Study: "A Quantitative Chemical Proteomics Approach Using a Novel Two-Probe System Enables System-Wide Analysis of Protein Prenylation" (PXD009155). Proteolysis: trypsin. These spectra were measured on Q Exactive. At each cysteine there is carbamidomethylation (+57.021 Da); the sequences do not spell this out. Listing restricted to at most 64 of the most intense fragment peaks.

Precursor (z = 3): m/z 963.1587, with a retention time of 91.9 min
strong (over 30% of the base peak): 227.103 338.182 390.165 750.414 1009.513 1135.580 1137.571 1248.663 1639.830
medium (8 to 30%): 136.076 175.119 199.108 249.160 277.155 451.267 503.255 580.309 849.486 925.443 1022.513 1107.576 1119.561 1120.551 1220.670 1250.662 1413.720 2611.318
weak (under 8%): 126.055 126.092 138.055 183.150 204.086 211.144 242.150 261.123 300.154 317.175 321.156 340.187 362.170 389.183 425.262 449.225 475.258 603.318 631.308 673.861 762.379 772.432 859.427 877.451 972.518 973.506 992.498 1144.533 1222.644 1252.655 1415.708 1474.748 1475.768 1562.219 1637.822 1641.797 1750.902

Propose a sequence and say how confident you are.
{"LYAEERYPILPEYLQCVK[Acetyl]ELYR": "high, 90%"}

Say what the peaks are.
126.092 immonium K(ac)-NH3, 136.076 immonium Y, 175.119 y1, 183.150 PI-CO internal, 199.108 PE-CO internal, 211.144 PI internal, 227.103 PE internal, 242.150 LQ internal, 249.160 a2, 261.123 YP internal, 277.155 b2, 300.154 K[Acetyl]E internal, 321.156 y2-NH3, 338.182 y2, 340.187 LPE internal, 390.165 PEY internal, 451.267 y3, 580.309 y4, 631.308 PEYLQ internal, 750.414 y5, 762.379 b6, 849.486 y6, 925.443 b7, 973.506 y15-NH3^2, 992.498 y7-NH3, 1009.513 y7, 1119.561 y8-H2O, 1120.551 y8-NH3, 1135.580 b9, 1137.571 y8, 1220.670 a10, 1248.663 b10, 1250.662 y9, 1413.720 y10, 1474.748 b12, 1637.822 b13, 1639.830 y12, 1750.902 b14, 2611.318 y20

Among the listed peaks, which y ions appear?
y1, y2, y3, y4, y5, y6, y7, y8, y9, y10, y12 and y20.

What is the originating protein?
Ovalbumin (SERPINB14, P01012, Gallus gallus), residues 106 to 127.

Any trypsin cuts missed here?
1 missed, following R6.